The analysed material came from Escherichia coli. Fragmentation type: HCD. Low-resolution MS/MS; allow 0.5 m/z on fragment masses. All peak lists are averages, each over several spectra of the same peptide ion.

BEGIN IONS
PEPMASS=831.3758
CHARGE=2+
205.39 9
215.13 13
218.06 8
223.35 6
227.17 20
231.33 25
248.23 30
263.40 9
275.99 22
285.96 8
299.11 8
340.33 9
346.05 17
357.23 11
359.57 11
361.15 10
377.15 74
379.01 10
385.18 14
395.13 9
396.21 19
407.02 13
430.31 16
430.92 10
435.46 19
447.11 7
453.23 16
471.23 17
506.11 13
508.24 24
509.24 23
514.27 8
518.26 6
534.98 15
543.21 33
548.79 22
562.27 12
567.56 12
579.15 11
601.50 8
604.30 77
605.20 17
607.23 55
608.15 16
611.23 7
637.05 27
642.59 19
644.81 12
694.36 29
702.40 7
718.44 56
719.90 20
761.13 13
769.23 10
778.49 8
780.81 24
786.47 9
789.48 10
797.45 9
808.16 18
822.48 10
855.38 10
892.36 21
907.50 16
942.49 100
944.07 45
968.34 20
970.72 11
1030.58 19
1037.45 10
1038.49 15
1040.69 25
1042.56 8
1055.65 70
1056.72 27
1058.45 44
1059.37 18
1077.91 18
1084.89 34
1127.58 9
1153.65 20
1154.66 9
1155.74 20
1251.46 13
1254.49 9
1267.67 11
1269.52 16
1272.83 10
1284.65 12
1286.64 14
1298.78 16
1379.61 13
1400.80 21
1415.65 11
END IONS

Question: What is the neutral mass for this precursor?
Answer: 1660.737 Da, i.e. (m/z − 1.00728) × 2.

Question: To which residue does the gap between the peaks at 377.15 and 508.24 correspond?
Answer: For a gap of 131.09, the match is methionine (M), with residue mass 131.04.

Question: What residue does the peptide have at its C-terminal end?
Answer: K (lysine).

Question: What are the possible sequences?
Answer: TC(cam)DMVISHNPQMTK [confident]

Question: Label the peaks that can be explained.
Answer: 248.23 (y2+); 377.15 (b3+); 508.24 (b4+); 604.30 (y5+); 605.20 (y5+ 13C); 607.23 (b5+); 608.15 (b5+ 13C); 702.40 (b6-H2O+); 718.44 (y6+); 822.48 (precursor-H2O++); 855.38 (y7+); 942.49 (y8+); 1055.65 (y9+); 1056.72 (y9+ 13C); 1058.45 (b9+); 1059.37 (b9+ 13C); 1127.58 (a10+); 1154.66 (y10+); 1267.67 (y11-H2O+); 1400.80 (y12+)

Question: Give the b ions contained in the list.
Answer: b3, b4, b5 and b9.

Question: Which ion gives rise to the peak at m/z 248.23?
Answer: m/z: 248.23 | Ion: y2+ | Description: the last 2 residues (TK), charge 1+

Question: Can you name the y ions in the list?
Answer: y2, y5, y6, y7, y8, y9, y10 and y12.

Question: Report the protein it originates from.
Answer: Beta-1,6-galactofuranosyltransferase WbbI (wbbI, P37749), residues 114 to 127.